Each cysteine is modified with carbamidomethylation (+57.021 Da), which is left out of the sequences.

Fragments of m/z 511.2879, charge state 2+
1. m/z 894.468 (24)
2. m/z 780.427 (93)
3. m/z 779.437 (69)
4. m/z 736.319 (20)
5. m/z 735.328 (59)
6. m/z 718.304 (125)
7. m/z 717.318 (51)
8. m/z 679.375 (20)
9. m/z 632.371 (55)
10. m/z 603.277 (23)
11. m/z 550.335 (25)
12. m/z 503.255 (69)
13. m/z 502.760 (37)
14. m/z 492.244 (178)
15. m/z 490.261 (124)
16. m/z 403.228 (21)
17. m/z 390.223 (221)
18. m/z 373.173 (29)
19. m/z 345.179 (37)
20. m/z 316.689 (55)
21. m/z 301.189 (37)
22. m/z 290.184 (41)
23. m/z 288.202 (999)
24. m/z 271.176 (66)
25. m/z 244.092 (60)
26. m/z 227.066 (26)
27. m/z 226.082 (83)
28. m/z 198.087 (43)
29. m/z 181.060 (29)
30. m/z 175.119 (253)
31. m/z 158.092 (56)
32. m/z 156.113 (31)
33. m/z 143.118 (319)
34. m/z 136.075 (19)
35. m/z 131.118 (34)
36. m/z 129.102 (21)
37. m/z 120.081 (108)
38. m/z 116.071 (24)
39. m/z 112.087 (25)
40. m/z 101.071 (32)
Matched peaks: 175.119 -> y1+ +R, 550.335 -> y4+ +LYV, 679.375 -> y5+ +E, 780.427 -> y6+ +T, 158.092 -> y1-NH3+, 101.071 -> immonium Q, 112.087 -> immonium R-NH3, 136.075 -> immonium Y
Likeliest peptide: IQTELYVR
P(correct): 0.90
Modified residues: none; Formula: C46H76N12O14; Calculated mass: 1020.5604 Da; Precursor mass error: +0.8 ppm; Share of listed intensity explained: 14%; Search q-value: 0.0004; From protein: Peptidase C1A papain C-terminal domain-containing protein (PTTT1_LOCUS28111, A0A8J9X7V7); Protein positions: 164-171; Protein's organism: Phaeodactylum tricornutum; Observed mass: 1020.561 Da; Residues the ladder does not order: I1-Q2, L5-V7

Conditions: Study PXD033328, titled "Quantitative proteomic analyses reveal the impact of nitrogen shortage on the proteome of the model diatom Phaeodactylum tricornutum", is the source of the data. The sample derives from Phaeodactylum tricornutum. The sample: strain: Pt1 CCMP2561; material: cells; time: 7 days. The digesting enzyme was trypsin. Instrument and fragmentation method: Q Exactive HF, HCD.